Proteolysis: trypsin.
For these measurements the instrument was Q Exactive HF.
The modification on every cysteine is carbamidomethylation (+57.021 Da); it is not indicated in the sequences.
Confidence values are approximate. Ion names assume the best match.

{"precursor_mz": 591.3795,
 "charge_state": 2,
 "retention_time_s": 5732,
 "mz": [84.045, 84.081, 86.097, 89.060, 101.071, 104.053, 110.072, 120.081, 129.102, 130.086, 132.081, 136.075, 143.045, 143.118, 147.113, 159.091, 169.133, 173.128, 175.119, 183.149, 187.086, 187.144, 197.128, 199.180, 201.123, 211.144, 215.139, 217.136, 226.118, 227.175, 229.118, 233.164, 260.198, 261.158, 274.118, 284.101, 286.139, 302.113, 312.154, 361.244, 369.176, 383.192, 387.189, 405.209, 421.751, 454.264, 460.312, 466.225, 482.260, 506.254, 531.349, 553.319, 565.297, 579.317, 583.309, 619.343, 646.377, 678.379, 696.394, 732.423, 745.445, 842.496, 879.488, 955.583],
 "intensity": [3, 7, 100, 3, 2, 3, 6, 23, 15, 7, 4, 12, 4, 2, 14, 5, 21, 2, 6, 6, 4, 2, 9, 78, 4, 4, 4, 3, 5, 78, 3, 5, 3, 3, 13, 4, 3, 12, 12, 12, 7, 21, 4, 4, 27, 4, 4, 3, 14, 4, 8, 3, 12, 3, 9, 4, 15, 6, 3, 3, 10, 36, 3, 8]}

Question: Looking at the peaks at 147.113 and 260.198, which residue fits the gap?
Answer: For a gap of 113.085, the match is leucine or isoleucine (L/I), with residue mass 113.084.

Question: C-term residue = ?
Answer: K = lysine.

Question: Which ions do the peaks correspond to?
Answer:
86.097,immonium L/I
227.175,b2+
199.180,a2+
842.496,y8+
421.751,y8++
169.133,internal PV-CO
383.192,internal PVDA
646.377,y6+
129.102,y1-H2O+
147.113,y1+
482.260,internal PVDAV
361.244,y3+
312.154,internal PVD
745.445,y7+
197.128,internal PV
583.309,internal PVDAVT
531.349,y5+
955.583,y9+
84.081,immonium K-NH3
130.086,y1-NH3+
183.149,internal LP-CO
201.123,internal VT
460.312,y4+
215.139,internal TI
211.144,internal LP
387.189,internal DAVT
286.139,internal VDA
260.198,y2+
187.144,internal TI-CO
173.128,internal VT-CO

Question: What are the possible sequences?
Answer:
1) ILLPVDAVTIK (firm, 99%)

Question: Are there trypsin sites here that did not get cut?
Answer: None present.

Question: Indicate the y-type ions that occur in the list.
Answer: y1, y2, y3, y4, y5, y6, y7, y8 and y9.